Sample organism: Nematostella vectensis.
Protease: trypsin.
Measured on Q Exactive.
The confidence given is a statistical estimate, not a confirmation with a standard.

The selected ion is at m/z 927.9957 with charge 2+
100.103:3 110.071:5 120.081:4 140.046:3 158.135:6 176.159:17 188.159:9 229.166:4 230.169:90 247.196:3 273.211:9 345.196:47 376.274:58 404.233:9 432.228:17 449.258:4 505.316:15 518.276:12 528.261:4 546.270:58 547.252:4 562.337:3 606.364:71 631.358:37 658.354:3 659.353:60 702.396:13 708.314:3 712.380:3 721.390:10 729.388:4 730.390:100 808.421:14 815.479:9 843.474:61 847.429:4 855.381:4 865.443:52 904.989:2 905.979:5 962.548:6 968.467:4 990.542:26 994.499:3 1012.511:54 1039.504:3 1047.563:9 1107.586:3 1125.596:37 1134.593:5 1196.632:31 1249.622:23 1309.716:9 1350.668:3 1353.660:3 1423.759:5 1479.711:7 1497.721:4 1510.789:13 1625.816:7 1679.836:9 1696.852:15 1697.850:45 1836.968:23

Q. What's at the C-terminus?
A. Lysine, written K.

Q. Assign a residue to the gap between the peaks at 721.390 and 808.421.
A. The match is serine (S): gap 87.031, residue mass 87.032.

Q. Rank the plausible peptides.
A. [TMT6plex]-DSNLALFGSDTEK[TMT6plex], 99%

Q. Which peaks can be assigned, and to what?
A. 120.081 (Imm-F); 230.169 (intact tag); 345.196 (b_1); 376.274 (y_1); 404.233 (a_2); 432.228 (b_2); 505.316 (y_2); 518.276 (a_3); 528.261 (b_3-H2O); 546.270 (b_3); 606.364 (y_3); 631.358 (a_4); 659.353 (b_4); 702.396 (a_5); 712.380 (y_11++); 721.390 (y_4); 730.390 (b_5); 808.421 (y_5); 815.479 (a_6); 843.474 (b_6); 847.429 (y_6-H2O); 865.443 (y_6); 962.548 (a_7); 990.542 (b_7); 994.499 (y_7-H2O); 1012.511 (y_7); 1047.563 (b_8); 1107.586 (y_8-H2O); 1125.596 (y_8); 1134.593 (b_9); 1196.632 (y_9); 1249.622 (b_10); 1309.716 (y_10); 1350.668 (b_11); 1423.759 (y_11); 1479.711 (b_12); 1510.789 (y_12)

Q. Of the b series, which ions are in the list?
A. b1, b2, b3, b4, b5, b6, b7, b8, b9, b10, b11 and b12.

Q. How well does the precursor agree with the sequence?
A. The deviation from the calculated m/z of 927.9961 is -0.4 ppm.